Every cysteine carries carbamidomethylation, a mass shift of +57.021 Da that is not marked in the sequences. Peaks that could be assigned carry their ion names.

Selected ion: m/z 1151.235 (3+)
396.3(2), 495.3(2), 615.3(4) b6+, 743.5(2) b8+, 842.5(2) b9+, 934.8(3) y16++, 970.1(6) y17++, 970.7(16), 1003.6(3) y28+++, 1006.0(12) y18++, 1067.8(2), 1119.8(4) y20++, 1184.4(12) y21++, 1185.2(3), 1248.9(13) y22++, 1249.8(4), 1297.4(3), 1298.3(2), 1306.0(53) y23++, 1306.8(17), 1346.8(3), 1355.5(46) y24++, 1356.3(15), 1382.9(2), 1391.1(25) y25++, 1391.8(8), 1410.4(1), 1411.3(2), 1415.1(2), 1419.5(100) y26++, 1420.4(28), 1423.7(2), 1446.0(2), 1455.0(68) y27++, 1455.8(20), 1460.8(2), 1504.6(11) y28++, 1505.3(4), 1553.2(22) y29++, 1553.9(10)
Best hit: AEFPVAGAVNEEEVAAMSEAEMFAVVREEVLK (prob. 0.90)
Modified residues: none
Molecular formula: C151H239N37O51S2
Calculated mass: 3450.6687 Da
Bonds covered: 13 of 31
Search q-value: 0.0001
Taxon: Bdellovibrio bacteriovorus
Observed mass: 3450.683 Da

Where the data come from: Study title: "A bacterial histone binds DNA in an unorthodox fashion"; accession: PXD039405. Digestion enzyme: trypsin. MS2 fragmentation method: CID. Fragment masses are of low resolution, good to about 0.5 m/z.